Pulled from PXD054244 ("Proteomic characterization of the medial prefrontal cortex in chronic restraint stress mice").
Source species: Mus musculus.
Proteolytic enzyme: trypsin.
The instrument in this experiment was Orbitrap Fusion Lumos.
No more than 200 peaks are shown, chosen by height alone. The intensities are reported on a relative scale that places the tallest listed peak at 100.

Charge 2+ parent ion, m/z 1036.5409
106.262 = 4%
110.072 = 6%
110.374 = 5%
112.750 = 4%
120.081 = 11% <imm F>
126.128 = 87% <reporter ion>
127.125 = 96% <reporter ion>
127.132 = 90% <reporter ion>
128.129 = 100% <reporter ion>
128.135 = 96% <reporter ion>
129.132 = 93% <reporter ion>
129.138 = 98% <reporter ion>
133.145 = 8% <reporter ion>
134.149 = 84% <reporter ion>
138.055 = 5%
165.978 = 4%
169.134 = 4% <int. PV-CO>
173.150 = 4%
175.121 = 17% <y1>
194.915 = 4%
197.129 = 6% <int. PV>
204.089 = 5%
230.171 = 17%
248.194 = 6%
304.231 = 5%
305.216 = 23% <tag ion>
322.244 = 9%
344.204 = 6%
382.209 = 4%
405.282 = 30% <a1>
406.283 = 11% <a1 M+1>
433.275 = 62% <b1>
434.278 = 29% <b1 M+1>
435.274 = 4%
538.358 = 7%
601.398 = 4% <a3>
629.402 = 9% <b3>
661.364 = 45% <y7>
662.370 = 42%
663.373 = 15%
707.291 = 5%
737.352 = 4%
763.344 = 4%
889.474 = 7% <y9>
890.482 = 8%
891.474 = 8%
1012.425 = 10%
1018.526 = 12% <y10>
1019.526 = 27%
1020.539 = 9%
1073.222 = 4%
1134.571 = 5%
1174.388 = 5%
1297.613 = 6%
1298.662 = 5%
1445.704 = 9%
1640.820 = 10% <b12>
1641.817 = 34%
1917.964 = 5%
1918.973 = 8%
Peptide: (tmtpro)-QPVFYDELDAASGSLR, probability 0.90
Modifications: a TMTpro tag on the N-terminus
Elemental formula: C86[13C]7H143N21[15N]2O30
Theoretical neutral mass: 2071.0547 Da
Precursor error: +6.1 ppm
Share of listed intensity explained: 77%
Bond coverage: 7 of 15
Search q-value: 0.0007
Species: Mus musculus
Neutral mass: 2071.067 Da
Stretches of unproven order: P2-V3, F4-D6, L8-D9, A10-S12, G13-L15